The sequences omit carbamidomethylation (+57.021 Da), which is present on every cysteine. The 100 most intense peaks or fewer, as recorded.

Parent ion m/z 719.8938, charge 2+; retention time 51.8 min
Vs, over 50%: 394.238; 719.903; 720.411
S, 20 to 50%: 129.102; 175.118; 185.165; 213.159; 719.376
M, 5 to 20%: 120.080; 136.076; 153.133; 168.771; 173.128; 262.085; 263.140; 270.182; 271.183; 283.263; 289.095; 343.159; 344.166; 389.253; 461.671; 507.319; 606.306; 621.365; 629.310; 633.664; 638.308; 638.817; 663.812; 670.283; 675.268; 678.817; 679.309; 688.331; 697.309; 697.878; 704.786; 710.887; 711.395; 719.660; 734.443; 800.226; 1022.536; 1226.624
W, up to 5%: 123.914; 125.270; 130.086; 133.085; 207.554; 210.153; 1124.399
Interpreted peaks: F immonium = 120.080, y1 = 153.133, a2 = 185.165, y2 = 210.153, b2 = 213.159, b3 = 270.182, b3 isotope = 271.183, internal CQ = 289.095, y4 = 394.238, y5 = 507.319, y6 = 621.365, parent-H2O²⁺ = 710.887, parent-H2O²⁺ isotope = 711.395, y7 = 734.443, y9 = 1022.536, y11 = 1226.624
ID: VLGFCQLNLPSGK(+6.02), 99%
Modifications: a heavy SILAC label on K13
Molecular formula: C58[13C]6H105N17O18S
Calculated mass: 1437.7745 Da
Cleavages seen: 9 of 12
Protein: Sodium/potassium-transporting ATPase subunit alpha-2 (Atp1a2, Q6PIE5)
Protein positions: 549-561
Observed mass: 1437.773 Da
Residues whose order the peaks leave open: V1-L2, C5-Q6, P10-S11

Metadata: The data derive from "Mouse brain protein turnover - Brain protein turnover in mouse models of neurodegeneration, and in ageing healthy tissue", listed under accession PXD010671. The sample derives from Mus musculus. Recorded for this sample: medium: heavy lysine (13C6-lysine) diet. For digestion, trypsin was used. Data were collected with HCD fragmentation on Q Exactive.